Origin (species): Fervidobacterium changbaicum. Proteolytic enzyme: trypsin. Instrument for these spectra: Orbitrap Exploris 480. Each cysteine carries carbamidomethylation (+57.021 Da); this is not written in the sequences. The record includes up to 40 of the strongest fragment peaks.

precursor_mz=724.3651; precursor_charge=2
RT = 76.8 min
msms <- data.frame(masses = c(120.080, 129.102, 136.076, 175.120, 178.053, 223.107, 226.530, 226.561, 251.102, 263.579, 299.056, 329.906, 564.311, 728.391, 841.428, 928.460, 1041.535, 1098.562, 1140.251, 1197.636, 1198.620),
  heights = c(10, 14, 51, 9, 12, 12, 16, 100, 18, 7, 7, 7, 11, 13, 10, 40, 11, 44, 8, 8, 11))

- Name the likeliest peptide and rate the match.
  YSVGLSNYFIER
Chance of being right: 0.99

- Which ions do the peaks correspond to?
    120.080 Imm-F
  136.076 Imm-Y
  175.120 y1
  223.107 a2
  251.102 b2
  564.311 y4
  841.428 y6
  928.460 y7
  1041.535 y8
  1098.562 y9
  1197.636 y10